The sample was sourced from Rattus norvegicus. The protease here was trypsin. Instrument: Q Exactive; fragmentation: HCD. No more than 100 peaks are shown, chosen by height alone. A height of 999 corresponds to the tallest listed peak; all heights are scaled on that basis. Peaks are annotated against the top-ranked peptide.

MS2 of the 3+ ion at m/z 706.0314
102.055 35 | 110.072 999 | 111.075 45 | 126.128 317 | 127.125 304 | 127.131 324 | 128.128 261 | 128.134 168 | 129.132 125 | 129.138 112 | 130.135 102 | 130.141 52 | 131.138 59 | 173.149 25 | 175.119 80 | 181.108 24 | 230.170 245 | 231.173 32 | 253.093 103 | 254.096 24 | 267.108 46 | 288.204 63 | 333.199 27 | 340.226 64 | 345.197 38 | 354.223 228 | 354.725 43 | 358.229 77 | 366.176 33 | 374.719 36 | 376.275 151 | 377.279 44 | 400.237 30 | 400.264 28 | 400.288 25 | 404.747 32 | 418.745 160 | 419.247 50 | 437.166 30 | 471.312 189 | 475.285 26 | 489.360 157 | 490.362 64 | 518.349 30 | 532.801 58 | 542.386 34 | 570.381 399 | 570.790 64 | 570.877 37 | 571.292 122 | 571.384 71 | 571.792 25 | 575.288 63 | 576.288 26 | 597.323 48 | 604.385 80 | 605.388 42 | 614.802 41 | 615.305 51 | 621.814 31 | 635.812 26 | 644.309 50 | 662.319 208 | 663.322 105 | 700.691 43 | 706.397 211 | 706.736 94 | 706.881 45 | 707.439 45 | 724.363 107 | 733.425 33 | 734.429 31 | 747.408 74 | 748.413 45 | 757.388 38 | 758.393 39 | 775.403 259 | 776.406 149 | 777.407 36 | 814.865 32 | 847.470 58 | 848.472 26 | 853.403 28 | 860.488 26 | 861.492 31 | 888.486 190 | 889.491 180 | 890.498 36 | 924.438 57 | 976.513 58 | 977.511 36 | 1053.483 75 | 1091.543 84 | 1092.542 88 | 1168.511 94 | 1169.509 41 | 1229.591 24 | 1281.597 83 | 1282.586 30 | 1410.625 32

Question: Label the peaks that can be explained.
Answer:
376.275 y1 +K(tmt)
489.360 y2 +L
604.385 y3 +D
733.425 y4 +E
847.470 y5 +N
976.513 y6 +E
1091.543 y7 +D
614.802 y8++ +H
345.197 b1 +(tmt)-D
575.288 b3 +TE
662.319 b4 +S
775.403 b5 +L
888.486 b6 +L
570.790 b8++ +HD
644.309 b4-H2O
757.388 b5-H2O
747.408 a5
860.488 a6
253.093 HD internal
366.176 LHD internal
102.055 imm(E)
110.072 imm(H)
230.170 intact tag
126.128 reporter ion
127.125 reporter ion
127.131 reporter ion
128.128 reporter ion
128.134 reporter ion
129.132 reporter ion
129.138 reporter ion
130.135 reporter ion
130.141 reporter ion
131.138 reporter ion
111.075 imm(H) isotope
231.173 intact tag isotope
254.096 HD internal isotope
377.279 y1 isotope
490.362 y2 isotope
576.288 b3 isotope
605.388 y3 isotope
615.305 y8++ isotope
663.322 b4 isotope
734.429 y4 isotope
748.413 a5 isotope
776.406 b5 isotope
777.407 b5 2nd isotope
848.472 y5 isotope
889.491 b6 isotope
890.498 b6 2nd isotope
977.511 y6 isotope
1092.542 y7 isotope

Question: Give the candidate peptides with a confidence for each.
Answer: (tmt)-DTESLLHDENEDLK(tmt) [firm]

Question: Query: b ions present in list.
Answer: b1, b3, b4, b5, b6 and b8.

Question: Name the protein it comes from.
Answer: Peptide chain release factor 1-like, mitochondrial (Mtrf1l, Q4V7E5), residues 73 to 86.